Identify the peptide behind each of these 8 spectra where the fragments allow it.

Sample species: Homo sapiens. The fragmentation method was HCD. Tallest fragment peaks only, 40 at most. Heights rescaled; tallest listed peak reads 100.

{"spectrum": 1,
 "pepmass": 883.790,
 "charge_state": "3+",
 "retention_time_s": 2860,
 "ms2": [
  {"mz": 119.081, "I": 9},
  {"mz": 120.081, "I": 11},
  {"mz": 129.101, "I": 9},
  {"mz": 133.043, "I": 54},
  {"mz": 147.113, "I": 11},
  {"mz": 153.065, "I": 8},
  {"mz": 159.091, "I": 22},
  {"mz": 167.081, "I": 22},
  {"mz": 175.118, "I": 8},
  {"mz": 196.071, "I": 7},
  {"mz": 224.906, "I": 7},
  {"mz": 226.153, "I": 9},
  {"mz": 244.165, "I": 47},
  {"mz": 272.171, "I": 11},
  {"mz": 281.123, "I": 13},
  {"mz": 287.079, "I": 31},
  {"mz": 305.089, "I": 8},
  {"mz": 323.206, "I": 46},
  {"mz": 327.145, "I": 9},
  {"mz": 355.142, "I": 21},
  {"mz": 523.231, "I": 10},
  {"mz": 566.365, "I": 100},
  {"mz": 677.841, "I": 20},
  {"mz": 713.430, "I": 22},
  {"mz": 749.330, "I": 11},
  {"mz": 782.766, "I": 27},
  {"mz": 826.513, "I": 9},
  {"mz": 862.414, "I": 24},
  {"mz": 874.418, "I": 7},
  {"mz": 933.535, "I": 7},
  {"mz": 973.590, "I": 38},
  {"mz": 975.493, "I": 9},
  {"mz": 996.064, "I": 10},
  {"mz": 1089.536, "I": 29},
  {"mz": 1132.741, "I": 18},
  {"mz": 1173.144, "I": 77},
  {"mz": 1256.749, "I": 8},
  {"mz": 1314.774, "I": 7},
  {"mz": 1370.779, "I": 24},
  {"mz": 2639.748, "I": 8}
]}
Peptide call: [Carbamyl]-TC[Carbamidomethyl]PPC[Carbamidomethyl]PAPELLGGPSVFLFPPKPK
Confidence: 90%
Explained peaks: 120.081 Imm-F, 129.101 y1-18, 133.043 Imm-C(cam), 147.113 y1, 226.153 y2-18, 244.165 y2, 287.079 b2-18, 305.089 b2, 323.206 internal PPK, 355.142 internal C[Carbamidomethyl]PP, 523.231 internal PPC[Carbamidomethyl]PA, 566.365 y5, 713.430 y6, 826.513 y7, 973.590 y8, 996.064 y19(2+), 1173.144 y22(2+), 1256.749 y11, 1370.779 y13

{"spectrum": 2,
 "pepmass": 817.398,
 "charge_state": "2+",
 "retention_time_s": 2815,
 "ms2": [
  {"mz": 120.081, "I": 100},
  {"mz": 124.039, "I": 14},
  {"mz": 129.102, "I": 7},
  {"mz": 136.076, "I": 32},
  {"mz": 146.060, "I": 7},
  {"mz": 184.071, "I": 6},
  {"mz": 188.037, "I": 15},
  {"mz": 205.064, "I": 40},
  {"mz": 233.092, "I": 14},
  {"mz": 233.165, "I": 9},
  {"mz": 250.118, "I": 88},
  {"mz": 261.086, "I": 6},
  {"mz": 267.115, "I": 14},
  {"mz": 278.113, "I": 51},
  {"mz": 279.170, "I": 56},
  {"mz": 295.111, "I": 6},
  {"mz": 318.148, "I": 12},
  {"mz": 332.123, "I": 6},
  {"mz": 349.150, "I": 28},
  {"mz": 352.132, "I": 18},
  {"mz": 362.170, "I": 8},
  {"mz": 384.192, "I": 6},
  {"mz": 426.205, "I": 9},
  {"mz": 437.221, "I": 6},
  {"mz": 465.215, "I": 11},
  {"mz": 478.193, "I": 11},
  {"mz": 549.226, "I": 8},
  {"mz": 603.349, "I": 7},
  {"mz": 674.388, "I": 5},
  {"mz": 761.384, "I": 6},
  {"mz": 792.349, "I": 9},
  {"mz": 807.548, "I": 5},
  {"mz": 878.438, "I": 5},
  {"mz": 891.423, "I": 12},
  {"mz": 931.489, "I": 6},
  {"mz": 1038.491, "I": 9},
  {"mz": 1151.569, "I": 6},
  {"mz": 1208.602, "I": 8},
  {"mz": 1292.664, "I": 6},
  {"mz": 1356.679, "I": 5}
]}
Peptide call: NYAEAKDVFLGM[Oxidation]FL
Confidence: 99%
Explained peaks: 120.081 Imm-F, 136.076 Imm-Y, 205.064 internal GM[Oxidation], 250.118 a2, 261.086 b2-17, 267.115 internal M[Oxidation]F-28, 278.113 b2, 279.170 y2, 295.111 internal M[Oxidation]F, 318.148 internal LGM[Oxidation], 332.123 b3-17, 349.150 b3, 352.132 internal GM[Oxidation]F, 362.170 internal DVF, 426.205 y3, 465.215 y4-18, 478.193 b4, 549.226 b5, 792.349 b7, 891.423 b8, 1038.491 b9, 1151.569 b10, 1208.602 b11, 1356.679 y12

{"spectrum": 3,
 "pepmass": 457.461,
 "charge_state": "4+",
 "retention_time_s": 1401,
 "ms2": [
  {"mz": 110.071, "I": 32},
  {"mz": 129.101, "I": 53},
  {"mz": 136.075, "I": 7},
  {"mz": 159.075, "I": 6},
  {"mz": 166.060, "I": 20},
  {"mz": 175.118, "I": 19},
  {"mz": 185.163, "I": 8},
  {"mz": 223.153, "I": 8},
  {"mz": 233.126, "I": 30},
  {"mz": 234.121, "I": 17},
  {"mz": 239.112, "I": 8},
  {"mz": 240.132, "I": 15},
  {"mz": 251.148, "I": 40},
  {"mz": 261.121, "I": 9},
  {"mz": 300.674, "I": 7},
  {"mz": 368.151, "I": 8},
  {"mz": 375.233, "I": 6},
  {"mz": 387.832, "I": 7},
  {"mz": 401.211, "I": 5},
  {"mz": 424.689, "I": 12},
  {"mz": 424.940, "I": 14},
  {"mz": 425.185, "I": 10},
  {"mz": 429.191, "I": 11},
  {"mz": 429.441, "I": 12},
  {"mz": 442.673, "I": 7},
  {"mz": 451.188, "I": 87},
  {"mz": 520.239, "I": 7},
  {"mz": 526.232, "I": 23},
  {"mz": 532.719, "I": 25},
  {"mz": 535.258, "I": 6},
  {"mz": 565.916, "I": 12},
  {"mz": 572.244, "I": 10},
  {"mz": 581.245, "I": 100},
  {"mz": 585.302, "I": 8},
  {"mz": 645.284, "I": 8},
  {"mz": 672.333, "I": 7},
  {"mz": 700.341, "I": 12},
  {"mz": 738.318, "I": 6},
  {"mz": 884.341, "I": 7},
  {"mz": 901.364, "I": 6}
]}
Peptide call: THTGEKPHKC[Carbamidomethyl]DVC[Carbamidomethyl]EK picked at isotope +1
Confidence: 30%
Could also be: IHTGEKPYHC[Carbamidomethyl]PDC[Carbamidomethyl]GR, probability 30%; something unlisted, probability 40%
Explained peaks under the best match: 110.071 Imm-H, 129.101 y1-18, 239.112 b2, 526.232 b5, 535.258 y4

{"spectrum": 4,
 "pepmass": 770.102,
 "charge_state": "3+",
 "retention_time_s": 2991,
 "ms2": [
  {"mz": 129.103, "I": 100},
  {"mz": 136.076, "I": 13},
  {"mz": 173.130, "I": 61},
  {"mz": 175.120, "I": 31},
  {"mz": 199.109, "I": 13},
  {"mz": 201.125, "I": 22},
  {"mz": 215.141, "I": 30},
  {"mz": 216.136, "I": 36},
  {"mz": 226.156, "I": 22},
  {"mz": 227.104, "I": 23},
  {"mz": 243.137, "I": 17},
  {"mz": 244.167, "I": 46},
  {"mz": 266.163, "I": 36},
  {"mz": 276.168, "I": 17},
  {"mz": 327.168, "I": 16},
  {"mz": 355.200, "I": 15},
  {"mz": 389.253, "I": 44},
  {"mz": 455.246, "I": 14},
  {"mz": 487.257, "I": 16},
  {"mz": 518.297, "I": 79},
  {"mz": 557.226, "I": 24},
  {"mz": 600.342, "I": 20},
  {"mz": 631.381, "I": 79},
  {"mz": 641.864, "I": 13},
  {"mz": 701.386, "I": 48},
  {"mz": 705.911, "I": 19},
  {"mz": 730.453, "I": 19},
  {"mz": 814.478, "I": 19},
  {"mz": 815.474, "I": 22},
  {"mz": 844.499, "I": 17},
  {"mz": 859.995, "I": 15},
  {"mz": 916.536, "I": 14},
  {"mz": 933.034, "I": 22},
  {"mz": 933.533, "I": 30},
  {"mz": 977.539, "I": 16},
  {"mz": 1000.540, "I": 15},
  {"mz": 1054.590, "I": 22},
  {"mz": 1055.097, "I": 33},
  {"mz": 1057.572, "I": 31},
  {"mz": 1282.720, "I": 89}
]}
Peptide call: SLSGVFAVHKPKGPTSAELLNR
Confidence: 90%
Explained peaks: 173.130 a2, 175.120 y1, 201.125 b2, 327.168 b4-18, 455.246 internal FAVH, 641.864 y12(2+), 705.911 y13(2+), 933.034 y17(2+), 933.533 y17(2+) iso1, 1000.540 y9, 1054.590 y20(2+), 1055.097 y20(2+) iso1, 1057.572 y10, 1282.720 y12

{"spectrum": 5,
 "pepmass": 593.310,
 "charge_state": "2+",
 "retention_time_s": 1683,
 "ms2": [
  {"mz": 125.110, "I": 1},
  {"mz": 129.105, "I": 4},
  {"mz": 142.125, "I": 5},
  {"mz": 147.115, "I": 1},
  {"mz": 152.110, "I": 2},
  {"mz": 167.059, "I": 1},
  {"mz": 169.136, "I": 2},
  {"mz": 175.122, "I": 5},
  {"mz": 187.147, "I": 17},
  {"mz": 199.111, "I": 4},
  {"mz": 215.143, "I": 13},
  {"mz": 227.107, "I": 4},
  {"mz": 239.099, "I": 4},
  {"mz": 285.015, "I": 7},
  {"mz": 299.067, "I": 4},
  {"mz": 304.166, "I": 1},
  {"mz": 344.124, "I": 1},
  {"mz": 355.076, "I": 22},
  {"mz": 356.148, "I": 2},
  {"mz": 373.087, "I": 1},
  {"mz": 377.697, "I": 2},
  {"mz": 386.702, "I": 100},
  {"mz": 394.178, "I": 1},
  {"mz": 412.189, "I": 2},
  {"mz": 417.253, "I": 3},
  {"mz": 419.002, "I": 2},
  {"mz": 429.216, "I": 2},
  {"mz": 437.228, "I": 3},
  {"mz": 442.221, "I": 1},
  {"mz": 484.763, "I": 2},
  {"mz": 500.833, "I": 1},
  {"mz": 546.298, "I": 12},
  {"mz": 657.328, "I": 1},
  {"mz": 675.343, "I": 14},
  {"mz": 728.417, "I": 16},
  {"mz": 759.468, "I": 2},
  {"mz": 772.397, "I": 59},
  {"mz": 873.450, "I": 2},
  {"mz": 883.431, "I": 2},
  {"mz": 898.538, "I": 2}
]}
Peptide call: [Carbamyl]-RLTPEEIER
Confidence: 80%
Could also be: [Carbamyl]-RLTPEELER, probability 5%
Explained peaks under the best match: 175.122 y1, 187.147 internal LT-28, 199.111 internal TP, 215.143 internal LT, 227.107 internal PE, 304.166 y2, 377.697 y6-18(2+), 386.702 y6(2+), 417.253 y3, 437.228 y7(2+), 484.763 y8-18(2+), 546.298 y4, 657.328 y5-18, 675.343 y5, 772.397 y6, 873.450 y7

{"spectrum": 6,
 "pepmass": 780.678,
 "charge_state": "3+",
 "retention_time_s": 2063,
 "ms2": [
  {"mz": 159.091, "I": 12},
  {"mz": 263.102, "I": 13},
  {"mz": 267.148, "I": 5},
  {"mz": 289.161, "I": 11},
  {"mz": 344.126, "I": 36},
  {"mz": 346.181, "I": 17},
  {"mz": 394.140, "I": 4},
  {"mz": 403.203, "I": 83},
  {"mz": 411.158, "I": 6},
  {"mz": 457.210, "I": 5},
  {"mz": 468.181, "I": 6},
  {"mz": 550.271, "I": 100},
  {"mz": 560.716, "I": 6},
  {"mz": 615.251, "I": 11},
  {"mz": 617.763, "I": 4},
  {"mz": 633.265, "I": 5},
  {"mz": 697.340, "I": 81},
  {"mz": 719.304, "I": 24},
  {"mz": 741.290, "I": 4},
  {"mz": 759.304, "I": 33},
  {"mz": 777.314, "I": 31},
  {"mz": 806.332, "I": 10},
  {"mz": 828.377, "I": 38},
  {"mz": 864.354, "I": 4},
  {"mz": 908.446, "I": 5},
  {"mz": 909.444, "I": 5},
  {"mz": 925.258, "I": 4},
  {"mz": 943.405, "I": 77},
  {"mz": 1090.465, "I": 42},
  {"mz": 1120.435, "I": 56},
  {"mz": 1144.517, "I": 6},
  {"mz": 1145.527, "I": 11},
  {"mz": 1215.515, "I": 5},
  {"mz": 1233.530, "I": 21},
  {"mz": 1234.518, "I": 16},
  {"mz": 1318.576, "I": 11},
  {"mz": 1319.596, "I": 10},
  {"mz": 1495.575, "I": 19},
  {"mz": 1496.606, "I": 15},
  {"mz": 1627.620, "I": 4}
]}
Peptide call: GSGSPSFSSPMDIFDMFFGGGGR
Confidence: 90%
Explained peaks: 263.102 internal FD, 289.161 y3, 344.126 internal PMD, 346.181 y4, 394.140 internal FDM, 403.203 y5, 457.210 internal PMDI, 550.271 y6, 697.340 y7, 719.304 internal PMDIFD, 828.377 y8, 943.405 y9, 1090.465 y10, 1318.576 y12

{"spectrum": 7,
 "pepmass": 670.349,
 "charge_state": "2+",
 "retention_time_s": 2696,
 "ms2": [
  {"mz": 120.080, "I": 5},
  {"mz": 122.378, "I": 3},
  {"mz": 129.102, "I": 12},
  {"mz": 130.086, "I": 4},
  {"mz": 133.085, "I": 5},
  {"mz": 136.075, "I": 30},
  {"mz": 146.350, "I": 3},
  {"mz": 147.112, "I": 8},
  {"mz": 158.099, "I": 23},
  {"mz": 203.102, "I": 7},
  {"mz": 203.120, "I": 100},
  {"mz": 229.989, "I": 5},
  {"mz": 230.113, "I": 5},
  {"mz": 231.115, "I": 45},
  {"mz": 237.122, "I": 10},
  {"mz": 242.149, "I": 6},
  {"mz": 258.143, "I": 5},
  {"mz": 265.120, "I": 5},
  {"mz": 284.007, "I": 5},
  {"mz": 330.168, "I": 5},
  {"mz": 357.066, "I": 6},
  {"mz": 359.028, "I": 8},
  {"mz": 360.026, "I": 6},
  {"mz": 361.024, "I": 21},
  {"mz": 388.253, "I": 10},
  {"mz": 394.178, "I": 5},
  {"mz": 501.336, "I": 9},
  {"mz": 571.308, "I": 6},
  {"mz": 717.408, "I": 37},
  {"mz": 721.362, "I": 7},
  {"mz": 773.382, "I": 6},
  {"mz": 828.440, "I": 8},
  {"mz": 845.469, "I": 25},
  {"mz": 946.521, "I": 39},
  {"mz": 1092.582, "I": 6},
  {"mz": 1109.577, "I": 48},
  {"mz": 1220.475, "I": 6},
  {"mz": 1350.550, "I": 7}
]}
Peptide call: MVYTQSEILQK
Confidence: 99%
Explained peaks: 129.102 y1-18, 130.086 y1-17, 136.075 Imm-Y, 147.112 y1, 203.120 a2, 230.113 internal TQ, 231.115 b2, 242.149 internal LQ, 258.143 y2-17, 388.253 y3, 394.178 b3, 501.336 y4, 717.408 y6, 828.440 y7-17, 845.469 y7, 946.521 y8, 1109.577 y9

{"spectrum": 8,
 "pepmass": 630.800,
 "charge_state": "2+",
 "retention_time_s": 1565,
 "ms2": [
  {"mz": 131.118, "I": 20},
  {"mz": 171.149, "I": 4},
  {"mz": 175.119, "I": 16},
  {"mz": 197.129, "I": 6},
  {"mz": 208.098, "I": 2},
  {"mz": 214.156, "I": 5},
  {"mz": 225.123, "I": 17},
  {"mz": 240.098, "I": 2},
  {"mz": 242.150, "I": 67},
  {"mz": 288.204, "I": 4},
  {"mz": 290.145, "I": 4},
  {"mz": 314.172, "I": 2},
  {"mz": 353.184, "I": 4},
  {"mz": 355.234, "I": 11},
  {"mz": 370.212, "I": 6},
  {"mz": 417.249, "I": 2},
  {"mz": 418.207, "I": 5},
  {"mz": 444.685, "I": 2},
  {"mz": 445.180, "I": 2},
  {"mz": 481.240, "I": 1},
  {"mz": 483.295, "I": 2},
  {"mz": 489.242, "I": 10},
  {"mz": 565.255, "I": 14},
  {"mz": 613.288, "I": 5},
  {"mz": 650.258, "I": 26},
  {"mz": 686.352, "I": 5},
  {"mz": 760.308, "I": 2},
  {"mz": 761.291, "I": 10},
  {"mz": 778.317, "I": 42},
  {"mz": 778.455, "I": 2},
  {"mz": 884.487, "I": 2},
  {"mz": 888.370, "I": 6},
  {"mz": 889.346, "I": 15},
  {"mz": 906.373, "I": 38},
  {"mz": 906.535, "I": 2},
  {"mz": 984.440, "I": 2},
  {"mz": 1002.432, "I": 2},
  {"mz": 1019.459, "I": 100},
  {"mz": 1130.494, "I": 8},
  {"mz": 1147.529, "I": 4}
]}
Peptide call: IQLQQC[Carbamidomethyl]AQ[Deamidated]DR
Confidence: 45%
Could also be: IQLQQ[Deamidated]C[Carbamidomethyl]AQDR, probability 40%
Explained peaks under the best match: 175.119 y1, 214.156 a2, 225.123 b2-17, 242.150 b2, 290.145 y2, 355.234 b3, 370.212 internal QLQ, 444.685 y7-18(2+), 445.180 y7-17(2+), 483.295 b4, 565.255 y9-18(2+), 650.258 y5, 760.308 y6-18, 761.291 y6-17, 778.317 y6, 888.370 y7-18, 889.346 y7-17, 906.373 y7, 1002.432 y8-17, 1019.459 y8, 1130.494 y9-17